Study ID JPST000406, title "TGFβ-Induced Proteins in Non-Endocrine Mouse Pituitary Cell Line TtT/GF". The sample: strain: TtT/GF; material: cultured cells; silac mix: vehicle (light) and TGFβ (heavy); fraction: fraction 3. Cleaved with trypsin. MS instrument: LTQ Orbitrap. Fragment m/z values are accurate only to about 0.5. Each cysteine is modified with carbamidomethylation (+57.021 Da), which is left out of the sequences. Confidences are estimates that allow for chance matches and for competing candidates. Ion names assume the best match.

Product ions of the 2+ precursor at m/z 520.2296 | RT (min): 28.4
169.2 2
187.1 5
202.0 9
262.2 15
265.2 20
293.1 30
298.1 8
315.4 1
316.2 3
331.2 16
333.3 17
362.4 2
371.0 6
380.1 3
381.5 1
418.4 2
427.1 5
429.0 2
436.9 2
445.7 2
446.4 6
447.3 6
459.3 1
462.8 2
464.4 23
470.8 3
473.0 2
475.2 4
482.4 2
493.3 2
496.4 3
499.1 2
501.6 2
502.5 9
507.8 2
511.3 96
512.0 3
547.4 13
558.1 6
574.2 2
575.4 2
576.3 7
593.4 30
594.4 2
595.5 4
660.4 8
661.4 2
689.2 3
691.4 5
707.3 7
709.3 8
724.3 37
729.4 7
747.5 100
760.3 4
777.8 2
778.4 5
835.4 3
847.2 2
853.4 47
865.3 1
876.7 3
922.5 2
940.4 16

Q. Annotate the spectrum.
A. 169.2 -> b2-H2O | 187.1 -> b2 | 262.2 -> y2 | 298.1 -> b3-H2O | 316.2 -> b3 | 333.3 -> y3 | 464.4 -> y4 | 470.8 -> y8++ | 511.3 -> p-H2O++ | 593.4 -> y5 | 594.4 -> y5 iso1 | 724.3 -> y6 | 760.3 -> b7-H2O | 778.4 -> b7 | 835.4 -> y7-H2O | 853.4 -> y7 | 940.4 -> y8

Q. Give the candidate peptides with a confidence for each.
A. VSEMEMASR
Chance of being right: 0.99
Alternatives: n/a